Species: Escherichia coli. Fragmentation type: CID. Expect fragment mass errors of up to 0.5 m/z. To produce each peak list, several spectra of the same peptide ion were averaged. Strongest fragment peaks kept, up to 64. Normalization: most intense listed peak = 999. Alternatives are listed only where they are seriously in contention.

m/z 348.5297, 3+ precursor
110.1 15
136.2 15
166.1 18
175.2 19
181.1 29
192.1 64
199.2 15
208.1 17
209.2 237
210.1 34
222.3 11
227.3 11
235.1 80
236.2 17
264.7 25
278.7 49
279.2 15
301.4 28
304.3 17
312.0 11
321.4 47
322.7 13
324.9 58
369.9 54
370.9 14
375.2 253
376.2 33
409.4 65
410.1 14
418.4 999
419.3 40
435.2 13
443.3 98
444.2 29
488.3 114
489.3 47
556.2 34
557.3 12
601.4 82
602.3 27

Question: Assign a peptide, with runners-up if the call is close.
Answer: AHPHLLAER - 0.99

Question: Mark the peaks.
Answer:
  375.2 y3
  488.3 y4
  601.4 y5
  301.4 y5++
  369.9 y6++
  418.4 y7++
  209.2 b2
  443.3 b4
  556.2 b5
  278.7 b5++
  181.1 a2
  376.2 y3 13C
  444.2 b4 13C
  489.3 y4 13C
  557.3 b5 13C
  602.3 y5 13C

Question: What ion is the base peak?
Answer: The peak at m/z 418.4 is the ion y7++, which here means the last 7 residues (PHLLAER), charge 2+.

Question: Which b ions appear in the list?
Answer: b2, b4 and b5.

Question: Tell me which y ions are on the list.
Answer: y3, y4, y5, y6 and y7.

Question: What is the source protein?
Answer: Regulatory ATPase RavA (ravA, P31473), residues 2 to 10.